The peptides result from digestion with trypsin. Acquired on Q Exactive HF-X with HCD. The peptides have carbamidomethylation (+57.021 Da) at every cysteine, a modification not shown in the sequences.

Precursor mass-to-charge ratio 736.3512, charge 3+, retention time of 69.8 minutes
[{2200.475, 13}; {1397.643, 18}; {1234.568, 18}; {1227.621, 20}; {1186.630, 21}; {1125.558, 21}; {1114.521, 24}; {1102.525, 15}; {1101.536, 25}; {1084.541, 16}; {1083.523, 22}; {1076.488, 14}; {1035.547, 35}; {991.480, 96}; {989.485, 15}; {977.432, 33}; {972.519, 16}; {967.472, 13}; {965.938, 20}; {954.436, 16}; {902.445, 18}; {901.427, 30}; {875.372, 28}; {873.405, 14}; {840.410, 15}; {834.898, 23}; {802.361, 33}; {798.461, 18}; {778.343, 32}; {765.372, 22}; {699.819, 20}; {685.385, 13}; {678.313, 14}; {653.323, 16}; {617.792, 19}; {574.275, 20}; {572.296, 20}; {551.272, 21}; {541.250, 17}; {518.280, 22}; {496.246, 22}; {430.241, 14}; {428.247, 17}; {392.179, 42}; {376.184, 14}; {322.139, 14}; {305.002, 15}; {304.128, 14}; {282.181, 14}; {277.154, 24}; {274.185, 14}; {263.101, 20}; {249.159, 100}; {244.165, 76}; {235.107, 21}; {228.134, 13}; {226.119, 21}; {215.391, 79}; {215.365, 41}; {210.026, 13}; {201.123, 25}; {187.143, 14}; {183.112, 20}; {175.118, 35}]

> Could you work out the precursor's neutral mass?
In daltons, 2206.032, from (m/z − 1.00728) × 3.

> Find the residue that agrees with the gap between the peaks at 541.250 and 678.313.
The distance between the peaks is 137.063, which fits the residue mass of histidine (H), 137.059.

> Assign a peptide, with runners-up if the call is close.
YLDFLSAYSAVNQGHCHPK
Reliability: secure, 99%

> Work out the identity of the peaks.
249.16 a2, 244.17 y2, 392.18 b3, 977.43 y8, 778.34 y14^2, 277.15 b2, 834.90 y15^2, 965.94 y17^2, 574.28 y10^2, 617.79 y11^2, 1234.57 y11, 1397.64 y12, 541.25 y4, 678.31 y5, 376.18 internal-LDF, 322.14 internal-SAY, 304.13 internal-SAY-H2O, 1076.49 y9

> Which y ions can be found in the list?
y2, y4, y5, y8, y9, y10, y11, y12, y14, y15 and y17.

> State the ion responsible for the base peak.
The annotation at m/z 249.159 is a2, which stands for the first 2 residues (YL), charge 1+, minus CO.